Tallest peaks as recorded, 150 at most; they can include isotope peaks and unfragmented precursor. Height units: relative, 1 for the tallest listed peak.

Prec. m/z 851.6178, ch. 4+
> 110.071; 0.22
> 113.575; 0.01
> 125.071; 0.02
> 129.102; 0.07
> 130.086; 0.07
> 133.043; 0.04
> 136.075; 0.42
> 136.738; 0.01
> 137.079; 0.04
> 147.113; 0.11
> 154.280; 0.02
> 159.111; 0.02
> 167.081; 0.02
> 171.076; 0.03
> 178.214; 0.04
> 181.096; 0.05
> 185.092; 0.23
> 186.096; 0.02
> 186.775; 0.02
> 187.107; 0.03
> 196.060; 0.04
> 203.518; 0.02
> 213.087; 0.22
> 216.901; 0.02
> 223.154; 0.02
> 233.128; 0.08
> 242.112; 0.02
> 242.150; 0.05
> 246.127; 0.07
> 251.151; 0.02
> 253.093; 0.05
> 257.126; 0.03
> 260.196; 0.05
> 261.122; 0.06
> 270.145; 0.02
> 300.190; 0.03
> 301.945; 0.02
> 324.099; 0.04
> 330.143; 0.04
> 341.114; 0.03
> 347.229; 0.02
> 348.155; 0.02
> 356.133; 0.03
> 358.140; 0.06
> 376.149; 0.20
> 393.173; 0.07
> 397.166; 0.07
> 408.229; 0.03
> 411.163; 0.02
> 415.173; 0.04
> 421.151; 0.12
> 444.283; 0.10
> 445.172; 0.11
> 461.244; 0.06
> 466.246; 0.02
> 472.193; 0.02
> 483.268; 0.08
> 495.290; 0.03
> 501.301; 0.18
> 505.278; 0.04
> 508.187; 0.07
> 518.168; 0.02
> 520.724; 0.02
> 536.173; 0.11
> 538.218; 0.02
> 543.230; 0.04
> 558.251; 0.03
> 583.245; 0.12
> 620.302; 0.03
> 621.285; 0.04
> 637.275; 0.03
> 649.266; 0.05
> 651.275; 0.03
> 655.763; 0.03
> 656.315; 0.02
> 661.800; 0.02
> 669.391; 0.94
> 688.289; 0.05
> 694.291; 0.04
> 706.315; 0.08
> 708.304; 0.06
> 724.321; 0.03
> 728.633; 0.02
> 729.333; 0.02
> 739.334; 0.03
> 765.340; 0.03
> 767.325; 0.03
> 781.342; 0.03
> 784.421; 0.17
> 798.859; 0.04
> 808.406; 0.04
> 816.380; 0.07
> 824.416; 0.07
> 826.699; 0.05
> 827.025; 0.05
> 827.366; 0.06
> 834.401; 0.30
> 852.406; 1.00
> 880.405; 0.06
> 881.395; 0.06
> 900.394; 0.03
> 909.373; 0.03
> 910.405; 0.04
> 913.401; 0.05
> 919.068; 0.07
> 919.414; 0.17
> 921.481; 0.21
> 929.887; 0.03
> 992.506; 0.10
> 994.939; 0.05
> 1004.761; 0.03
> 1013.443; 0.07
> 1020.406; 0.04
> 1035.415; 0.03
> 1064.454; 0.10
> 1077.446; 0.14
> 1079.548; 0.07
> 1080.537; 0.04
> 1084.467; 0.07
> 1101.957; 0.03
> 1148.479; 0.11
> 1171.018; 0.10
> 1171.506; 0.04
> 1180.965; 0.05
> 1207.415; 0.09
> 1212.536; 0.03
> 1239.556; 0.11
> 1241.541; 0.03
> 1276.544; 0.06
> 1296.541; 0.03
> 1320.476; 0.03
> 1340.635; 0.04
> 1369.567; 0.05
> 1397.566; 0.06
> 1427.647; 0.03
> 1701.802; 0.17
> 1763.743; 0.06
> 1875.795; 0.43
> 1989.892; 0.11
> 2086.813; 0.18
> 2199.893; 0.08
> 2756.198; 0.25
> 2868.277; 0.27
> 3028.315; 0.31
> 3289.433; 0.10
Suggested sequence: DPYC[Carbamidomethyl]LGGYHGASHLGGSSC[Carbamidomethyl]STC[Carbamidomethyl]SAHDPAGPSLK [very strong, 99%]
Chemical formula: C141H211N43O50S3
Theoretical neutral mass: 3402.4452 Da
Precursor mass error: -0.9 ppm
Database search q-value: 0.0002
Precursor neutral mass: 3402.442 Da
Stretches of unproven order: D1-P2, G6-Y8, G10-H13, S17-C19, P27-A28
Annotation: y(1) +K (147.11), y(2) +L (260.20), y(3) +S (347.23), y(4) +P (444.28), y(5) +G (501.30), y(5)^2 (251.15), y(7) +PA (669.39), y(8) +D (784.42), y(9) +H (921.48), y(9)^2 (461.24), y(10) +A (992.51), y(11) +S (1079.55), y(12) +C[Carbamidomethyl] (1239.56), y(12)^2 (620.30), y(13) +T (1340.64), y(14) +S (1427.65), y(17)^2 +SSC[Carbamidomethyl] (881.40), y(19) +GG (1875.80), y(20)^2 +L (994.94), y(24)^2 (1171.02), y(25)^3 +H (826.70), y(28)^3 +GGY (919.07), y(29) +L (2868.28), y(30) +C[Carbamidomethyl] (3028.32), y(31)^3 +Y (1064.45), b(2) +DP (213.09), b(3) +Y (376.15), b(4) +C[Carbamidomethyl] (536.17), b(5) +L (649.27), b(13)^2 (708.30), y(1)-H2O (129.10), y(1)-NH3 (130.09), y(5)-H2O^2 (242.15), y(13)-H2O^2 (661.80), y(19)-NH3^2 (929.89), y(28)-NH3^2 (1369.57), b(3)-H2O (358.14), b(4)-H2O (518.17), b(6)-H2O (688.29), b(13)-H2O (1397.57), a(2) (185.09), a(3) (348.16), a(4) (508.19), internal PY-CO (233.13), internal GPS (242.11), internal HD (253.09), internal PY (261.12), internal YC[Carbamidomethyl] (324.10), internal SAHD (411.16), internal GGYH (415.17), internal PYC[Carbamidomethyl] (421.15), imm. H (110.07), imm. C(cam) (133.04), imm. Y (136.08), imm. Y iso1 (137.08), a(2) iso1 (186.10)

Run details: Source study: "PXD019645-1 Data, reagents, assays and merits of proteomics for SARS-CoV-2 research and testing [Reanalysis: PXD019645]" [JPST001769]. The enzyme used for digestion was trypsin. Measurements were performed with Orbitrap Fusion Lumos as the instrument.